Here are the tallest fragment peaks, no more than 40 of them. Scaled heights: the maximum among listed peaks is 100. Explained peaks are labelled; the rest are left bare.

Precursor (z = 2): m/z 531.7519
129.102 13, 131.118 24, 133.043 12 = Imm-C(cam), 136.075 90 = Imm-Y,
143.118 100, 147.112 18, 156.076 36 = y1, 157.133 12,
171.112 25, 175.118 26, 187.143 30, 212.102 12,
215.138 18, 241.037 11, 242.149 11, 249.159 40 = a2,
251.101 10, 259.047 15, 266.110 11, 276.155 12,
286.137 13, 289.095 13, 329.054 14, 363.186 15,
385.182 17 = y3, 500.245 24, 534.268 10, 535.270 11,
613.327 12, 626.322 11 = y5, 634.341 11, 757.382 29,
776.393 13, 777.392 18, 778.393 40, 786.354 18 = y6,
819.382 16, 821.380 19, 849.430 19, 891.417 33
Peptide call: IYC(cam)QITQH
Confidence: 0.65

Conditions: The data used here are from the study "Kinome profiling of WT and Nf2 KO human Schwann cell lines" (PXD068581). This one is from Homo sapiens. Experimental condition: strain: hTERT ipn02.3 2lambda Schwann cell line; material: cultured Schwann cells; genotype: NF2 knockout; clone: NF2 knockout clone 3; medium: DMEM with 10% fetal bovine serum; extract: multiplexed kinase inhibitor bead (MIB) enrichment. Protein cleavage by trypsin. Recorded with HCD fragmentation (instrument: Q Exactive HF).